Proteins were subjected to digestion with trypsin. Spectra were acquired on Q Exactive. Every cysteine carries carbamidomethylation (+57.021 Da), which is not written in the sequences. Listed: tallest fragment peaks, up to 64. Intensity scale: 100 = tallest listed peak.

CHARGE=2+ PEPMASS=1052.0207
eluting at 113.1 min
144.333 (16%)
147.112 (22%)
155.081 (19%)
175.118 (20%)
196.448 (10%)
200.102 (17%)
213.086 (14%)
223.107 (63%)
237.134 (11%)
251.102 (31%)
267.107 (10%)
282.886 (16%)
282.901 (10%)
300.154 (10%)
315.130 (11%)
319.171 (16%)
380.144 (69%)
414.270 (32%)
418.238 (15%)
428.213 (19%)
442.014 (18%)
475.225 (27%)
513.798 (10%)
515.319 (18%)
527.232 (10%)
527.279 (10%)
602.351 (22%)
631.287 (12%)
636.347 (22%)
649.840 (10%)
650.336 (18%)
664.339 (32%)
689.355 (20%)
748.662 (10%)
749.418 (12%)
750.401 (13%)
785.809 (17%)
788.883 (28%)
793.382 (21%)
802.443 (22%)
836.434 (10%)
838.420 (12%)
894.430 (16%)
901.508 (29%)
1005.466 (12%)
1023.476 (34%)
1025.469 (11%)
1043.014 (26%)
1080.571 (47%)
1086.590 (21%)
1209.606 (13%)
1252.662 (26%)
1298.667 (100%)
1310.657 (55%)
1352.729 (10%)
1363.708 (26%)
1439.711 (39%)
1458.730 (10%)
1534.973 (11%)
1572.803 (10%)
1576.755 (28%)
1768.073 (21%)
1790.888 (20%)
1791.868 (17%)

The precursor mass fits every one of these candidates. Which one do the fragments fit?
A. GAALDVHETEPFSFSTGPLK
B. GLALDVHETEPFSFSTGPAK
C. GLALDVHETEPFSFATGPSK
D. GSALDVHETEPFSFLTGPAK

A.

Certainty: secure
Peak annotations:
y1: 147.112
y4: 414.270
y5: 515.319
y6: 602.351
y7: 749.418
y10: 1080.571
y11: 1209.606
y12: 1310.657
y13: 1439.711
y14: 1576.755
y14^2+: 788.883
y15^2+: 838.420
b3: 200.102
b5: 428.213
b6: 527.279
b7: 664.339
b8: 793.382
b9: 894.430
b10: 1023.476
b10-18: 1005.466
a7: 636.347
precursor-18^2+: 1043.014
internal ALD: 300.154